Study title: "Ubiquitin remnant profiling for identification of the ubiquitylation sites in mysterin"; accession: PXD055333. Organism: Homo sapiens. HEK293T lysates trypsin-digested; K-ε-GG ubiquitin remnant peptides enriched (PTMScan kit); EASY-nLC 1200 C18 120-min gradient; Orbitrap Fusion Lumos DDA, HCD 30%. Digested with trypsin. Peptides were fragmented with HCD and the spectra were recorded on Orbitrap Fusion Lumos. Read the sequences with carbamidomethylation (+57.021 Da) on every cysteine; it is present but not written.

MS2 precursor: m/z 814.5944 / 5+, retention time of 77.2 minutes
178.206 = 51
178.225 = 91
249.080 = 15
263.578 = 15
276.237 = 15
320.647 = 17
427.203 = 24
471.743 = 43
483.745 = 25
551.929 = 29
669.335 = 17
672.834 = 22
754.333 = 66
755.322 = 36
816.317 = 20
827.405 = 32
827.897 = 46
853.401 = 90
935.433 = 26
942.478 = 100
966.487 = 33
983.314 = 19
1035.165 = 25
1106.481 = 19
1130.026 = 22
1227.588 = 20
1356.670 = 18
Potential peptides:
#1 HCLSAANVIFGQTGK(+114.04)ISATEDTPEAEGEVPELYHQR: good, 90%
Chemical formula: C174H270N50O61S
Theoretical neutral mass: 4067.9283 Da
Precursor mass error: +1.8 ppm
Matched intensity: 59%
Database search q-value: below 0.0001
Source protein: KIF-binding protein (KIFBP, Q96EK5)
Observed mass: 4067.936 Da
Order taken from the database: H1-A6, F10-E20, D21-T22, P23-A25, G27-V29, P30-R36
Peaks accounted for:
b6^2 320.647
b8^2 427.203
y7^2 471.743
b9^2 483.745
y14^3 551.929
b7 754.333
y14^2 827.405
b8 853.401
y16^2 935.433
y7 942.478
b9 966.487
y27^3 1035.165
y10 1227.588
y11 1356.670